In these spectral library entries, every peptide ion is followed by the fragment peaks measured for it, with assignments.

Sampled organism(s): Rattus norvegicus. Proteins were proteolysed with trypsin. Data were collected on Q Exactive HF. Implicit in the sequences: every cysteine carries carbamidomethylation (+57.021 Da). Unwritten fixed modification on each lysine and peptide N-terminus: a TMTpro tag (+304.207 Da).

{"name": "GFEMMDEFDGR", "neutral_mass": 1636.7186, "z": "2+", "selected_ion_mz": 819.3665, "peaks": [
  {"mz": 110.071, "ab": 430},
  {"mz": 112.087, "ab": 245, "ann": "R-NH3 immonium"},
  {"mz": 115.087, "ab": 135},
  {"mz": 116.071, "ab": 149},
  {"mz": 120.081, "ab": 697, "ann": "F immonium"},
  {"mz": 136.076, "ab": 158},
  {"mz": 158.092, "ab": 490, "ann": "y1-NH3"},
  {"mz": 172.108, "ab": 120},
  {"mz": 175.119, "ab": 635, "ann": "y1"},
  {"mz": 215.114, "ab": 319, "ann": "y2-NH3"},
  {"mz": 230.170, "ab": 537},
  {"mz": 232.140, "ab": 5537, "ann": "y2"},
  {"mz": 232.177, "ab": 128},
  {"mz": 233.180, "ab": 218},
  {"mz": 245.077, "ab": 182},
  {"mz": 247.075, "ab": 118},
  {"mz": 277.118, "ab": 108},
  {"mz": 305.215, "ab": 347, "ann": "cleaved tag"},
  {"mz": 312.130, "ab": 143},
  {"mz": 323.225, "ab": 348},
  {"mz": 330.141, "ab": 297, "ann": "y3-NH3"},
  {"mz": 347.167, "ab": 207, "ann": "y3"},
  {"mz": 362.236, "ab": 439, "ann": "b1"},
  {"mz": 451.320, "ab": 314},
  {"mz": 477.209, "ab": 181, "ann": "y4-NH3"},
  {"mz": 481.309, "ab": 190, "ann": "a2"},
  {"mz": 494.236, "ab": 763, "ann": "y4"},
  {"mz": 509.304, "ab": 306, "ann": "b2"},
  {"mz": 605.268, "ab": 284, "ann": "y5-H2O"},
  {"mz": 610.352, "ab": 179, "ann": "a3"},
  {"mz": 623.279, "ab": 3318, "ann": "y5"},
  {"mz": 638.347, "ab": 1083, "ann": "b3"},
  {"mz": 721.279, "ab": 194, "ann": "y6-NH3"},
  {"mz": 738.305, "ab": 382, "ann": "y6"},
  {"mz": 741.393, "ab": 148, "ann": "a4"},
  {"mz": 769.388, "ab": 1135, "ann": "b4"},
  {"mz": 860.335, "ab": 114},
  {"mz": 869.346, "ab": 313, "ann": "y7"},
  {"mz": 872.432, "ab": 128, "ann": "a5"},
  {"mz": 900.428, "ab": 442, "ann": "b5"},
  {"mz": 983.362, "ab": 117, "ann": "y8-NH3"},
  {"mz": 1000.387, "ab": 1029, "ann": "y8"},
  {"mz": 1015.455, "ab": 1476, "ann": "b6"},
  {"mz": 1116.504, "ab": 163, "ann": "a7"},
  {"mz": 1129.428, "ab": 357, "ann": "y9"},
  {"mz": 1144.498, "ab": 663, "ann": "b7"},
  {"mz": 1246.458, "ab": 359},
  {"mz": 1250.472, "ab": 410},
  {"mz": 1276.498, "ab": 359, "ann": "y10"},
  {"mz": 1291.567, "ab": 131, "ann": "b8"},
  {"mz": 1320.493, "ab": 101},
  {"mz": 1324.507, "ab": 107},
  {"mz": 1333.519, "ab": 398},
  {"mz": 1387.535, "ab": 151},
  {"mz": 1390.541, "ab": 211},
  {"mz": 1405.554, "ab": 224},
  {"mz": 1406.592, "ab": 829, "ann": "b9"},
  {"mz": 1408.564, "ab": 510},
  {"mz": 1420.573, "ab": 170},
  {"mz": 1459.567, "ab": 887},
  {"mz": 1464.583, "ab": 1695},
  {"mz": 1476.588, "ab": 5810},
  {"mz": 1481.605, "ab": 9999},
  {"mz": 1509.600, "ab": 1035},
  {"mz": 1619.717, "ab": 175},
  {"mz": 1637.726, "ab": 7612, "ann": "parent"}
]}
Match confidence: confident

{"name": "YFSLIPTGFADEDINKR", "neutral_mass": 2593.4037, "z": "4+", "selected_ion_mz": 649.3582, "peaks": [
  {"mz": 110.071, "ab": 1236},
  {"mz": 120.081, "ab": 2431, "ann": "F immonium"},
  {"mz": 136.076, "ab": 826, "ann": "Y immonium"},
  {"mz": 159.092, "ab": 471},
  {"mz": 171.113, "ab": 1153, "ann": "internal PT-CO"},
  {"mz": 175.119, "ab": 744, "ann": "y1"},
  {"mz": 181.097, "ab": 288, "ann": "internal PT-H2O"},
  {"mz": 183.149, "ab": 203},
  {"mz": 190.053, "ab": 1209},
  {"mz": 199.108, "ab": 731, "ann": "internal PT"},
  {"mz": 217.082, "ab": 325},
  {"mz": 230.170, "ab": 622},
  {"mz": 233.180, "ab": 283},
  {"mz": 238.119, "ab": 477, "ann": "internal PTG-H2O"},
  {"mz": 256.128, "ab": 463, "ann": "internal PTG"},
  {"mz": 288.119, "ab": 348},
  {"mz": 290.146, "ab": 263},
  {"mz": 305.214, "ab": 809, "ann": "cleaved tag"},
  {"mz": 323.225, "ab": 1041},
  {"mz": 348.256, "ab": 273},
  {"mz": 355.161, "ab": 187},
  {"mz": 375.202, "ab": 339},
  {"mz": 388.288, "ab": 320},
  {"mz": 403.197, "ab": 200, "ann": "internal PTGF"},
  {"mz": 418.299, "ab": 580},
  {"mz": 420.242, "ab": 327},
  {"mz": 440.283, "ab": 507, "ann": "a1"},
  {"mz": 451.320, "ab": 1586},
  {"mz": 468.277, "ab": 1518, "ann": "b1"},
  {"mz": 505.330, "ab": 735},
  {"mz": 519.310, "ab": 424},
  {"mz": 548.372, "ab": 221},
  {"mz": 549.339, "ab": 223},
  {"mz": 550.343, "ab": 654},
  {"mz": 552.368, "ab": 217},
  {"mz": 564.403, "ab": 250},
  {"mz": 576.237, "ab": 784},
  {"mz": 587.351, "ab": 209, "ann": "a2"},
  {"mz": 604.399, "ab": 1069},
  {"mz": 615.346, "ab": 1659, "ann": "b2"},
  {"mz": 632.395, "ab": 372},
  {"mz": 674.377, "ab": 334, "ann": "a3"},
  {"mz": 684.368, "ab": 4221, "ann": "b3-H2O"},
  {"mz": 689.321, "ab": 676},
  {"mz": 689.415, "ab": 960},
  {"mz": 702.378, "ab": 6215, "ann": "b3"},
  {"mz": 704.433, "ab": 276, "ann": "y3-NH3"},
  {"mz": 717.483, "ab": 630},
  {"mz": 721.463, "ab": 342, "ann": "y3"},
  {"mz": 760.453, "ab": 194},
  {"mz": 769.456, "ab": 276},
  {"mz": 787.468, "ab": 1675, "ann": "a4"},
  {"mz": 797.452, "ab": 1959, "ann": "b4-H2O"},
  {"mz": 814.462, "ab": 205},
  {"mz": 815.462, "ab": 7782, "ann": "b4"},
  {"mz": 830.483, "ab": 347},
  {"mz": 834.539, "ab": 350},
  {"mz": 834.547, "ab": 1045, "ann": "y4"},
  {"mz": 855.466, "ab": 220},
  {"mz": 859.591, "ab": 181},
  {"mz": 875.400, "ab": 523},
  {"mz": 888.514, "ab": 258},
  {"mz": 900.552, "ab": 425, "ann": "a5"},
  {"mz": 918.482, "ab": 298},
  {"mz": 923.500, "ab": 219},
  {"mz": 928.546, "ab": 1947, "ann": "b5"},
  {"mz": 949.575, "ab": 578, "ann": "y5"},
  {"mz": 962.431, "ab": 490},
  {"mz": 1056.580, "ab": 242},
  {"mz": 1078.617, "ab": 1819, "ann": "y6"},
  {"mz": 1083.575, "ab": 481},
  {"mz": 1109.499, "ab": 749},
  {"mz": 1184.639, "ab": 230},
  {"mz": 1193.644, "ab": 1235, "ann": "y7"},
  {"mz": 1254.629, "ab": 256},
  {"mz": 1264.681, "ab": 1933, "ann": "y8"},
  {"mz": 1308.634, "ab": 551},
  {"mz": 1309.798, "ab": 247},
  {"mz": 1313.653, "ab": 1080},
  {"mz": 1347.890, "ab": 821},
  {"mz": 1409.682, "ab": 545},
  {"mz": 1411.748, "ab": 964, "ann": "y9"},
  {"mz": 1413.696, "ab": 939},
  {"mz": 1419.673, "ab": 371},
  {"mz": 1423.681, "ab": 241},
  {"mz": 1468.771, "ab": 5322, "ann": "y10"},
  {"mz": 1488.713, "ab": 478},
  {"mz": 1493.731, "ab": 410},
  {"mz": 1505.734, "ab": 1636},
  {"mz": 1510.750, "ab": 2998},
  {"mz": 1521.907, "ab": 245},
  {"mz": 1525.788, "ab": 259},
  {"mz": 1535.777, "ab": 433},
  {"mz": 1551.807, "ab": 483, "ann": "y11-H2O"},
  {"mz": 1561.791, "ab": 253},
  {"mz": 1569.817, "ab": 5473, "ann": "y11"},
  {"mz": 1579.802, "ab": 2113},
  {"mz": 1648.856, "ab": 1174, "ann": "y12-H2O"},
  {"mz": 1666.871, "ab": 9999, "ann": "y12"},
  {"mz": 1679.945, "ab": 302}
]}
Match confidence: confident

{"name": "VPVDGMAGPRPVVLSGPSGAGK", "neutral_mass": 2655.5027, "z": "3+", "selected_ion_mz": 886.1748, "peaks": [
  {"mz": 110.071, "ab": 744},
  {"mz": 120.081, "ab": 472},
  {"mz": 136.076, "ab": 285},
  {"mz": 138.055, "ab": 382},
  {"mz": 175.119, "ab": 1138},
  {"mz": 185.092, "ab": 200},
  {"mz": 199.108, "ab": 373},
  {"mz": 204.087, "ab": 235},
  {"mz": 213.087, "ab": 189},
  {"mz": 227.103, "ab": 505},
  {"mz": 230.170, "ab": 881},
  {"mz": 233.181, "ab": 260},
  {"mz": 299.172, "ab": 192},
  {"mz": 302.099, "ab": 179},
  {"mz": 305.215, "ab": 1083, "ann": "cleaved tag"},
  {"mz": 310.140, "ab": 175},
  {"mz": 323.225, "ab": 903},
  {"mz": 328.150, "ab": 283},
  {"mz": 348.257, "ab": 294},
  {"mz": 376.288, "ab": 1113, "ann": "a1"},
  {"mz": 388.288, "ab": 241},
  {"mz": 403.230, "ab": 665},
  {"mz": 404.283, "ab": 2964, "ann": "b1"},
  {"mz": 414.279, "ab": 366},
  {"mz": 433.138, "ab": 191},
  {"mz": 436.243, "ab": 488},
  {"mz": 442.273, "ab": 2108},
  {"mz": 451.320, "ab": 699, "ann": "y1"},
  {"mz": 508.342, "ab": 460, "ann": "y2"},
  {"mz": 518.257, "ab": 406},
  {"mz": 527.362, "ab": 240},
  {"mz": 534.321, "ab": 173},
  {"mz": 555.358, "ab": 1493},
  {"mz": 626.395, "ab": 1853},
  {"mz": 636.401, "ab": 241, "ann": "y4"},
  {"mz": 645.426, "ab": 514},
  {"mz": 647.301, "ab": 465},
  {"mz": 687.341, "ab": 253},
  {"mz": 695.415, "ab": 161},
  {"mz": 712.443, "ab": 628},
  {"mz": 715.433, "ab": 615, "ann": "b4"},
  {"mz": 740.438, "ab": 7450},
  {"mz": 776.344, "ab": 604},
  {"mz": 820.484, "ab": 233, "ann": "y6"},
  {"mz": 826.425, "ab": 325},
  {"mz": 843.482, "ab": 652},
  {"mz": 871.482, "ab": 289},
  {"mz": 872.479, "ab": 1584},
  {"mz": 877.390, "ab": 504},
  {"mz": 877.507, "ab": 206, "ann": "y7"},
  {"mz": 878.393, "ab": 990},
  {"mz": 897.464, "ab": 382},
  {"mz": 903.494, "ab": 175, "ann": "b6"},
  {"mz": 964.541, "ab": 260, "ann": "y8"},
  {"mz": 974.529, "ab": 366, "ann": "b7"},
  {"mz": 1003.520, "ab": 697},
  {"mz": 1024.458, "ab": 1460},
  {"mz": 1032.565, "ab": 208},
  {"mz": 1048.555, "ab": 288},
  {"mz": 1060.540, "ab": 682},
  {"mz": 1126.509, "ab": 1986},
  {"mz": 1174.785, "ab": 413},
  {"mz": 1189.582, "ab": 254},
  {"mz": 1190.584, "ab": 348},
  {"mz": 1237.542, "ab": 295},
  {"mz": 1255.551, "ab": 721},
  {"mz": 1287.590, "ab": 188},
  {"mz": 1304.608, "ab": 1893},
  {"mz": 1334.591, "ab": 624},
  {"mz": 1352.605, "ab": 4331},
  {"mz": 1467.626, "ab": 464},
  {"mz": 1558.981, "ab": 783},
  {"mz": 1562.870, "ab": 602, "ann": "b13-NH3"},
  {"mz": 1654.697, "ab": 422},
  {"mz": 1700.936, "ab": 637},
  {"mz": 1709.934, "ab": 392},
  {"mz": 1755.016, "ab": 196},
  {"mz": 1781.946, "ab": 182},
  {"mz": 1785.966, "ab": 547},
  {"mz": 1788.967, "ab": 211},
  {"mz": 1942.088, "ab": 1950, "ann": "y18"},
  {"mz": 1968.089, "ab": 322},
  {"mz": 2013.140, "ab": 266},
  {"mz": 2057.105, "ab": 200, "ann": "y19"},
  {"mz": 2065.143, "ab": 262},
  {"mz": 2093.104, "ab": 317},
  {"mz": 2098.116, "ab": 862},
  {"mz": 2236.224, "ab": 296, "ann": "y21-NH3"},
  {"mz": 2253.235, "ab": 4914, "ann": "y21"},
  {"mz": 2254.276, "ab": 189},
  {"mz": 2343.264, "ab": 270},
  {"mz": 2347.271, "ab": 214},
  {"mz": 2353.302, "ab": 254},
  {"mz": 2425.332, "ab": 224},
  {"mz": 2427.349, "ab": 471},
  {"mz": 2482.369, "ab": 834},
  {"mz": 2496.381, "ab": 2303},
  {"mz": 2501.394, "ab": 6376},
  {"mz": 2638.496, "ab": 222},
  {"mz": 2656.513, "ab": 9999, "ann": "parent"}
]}
Match confidence: confident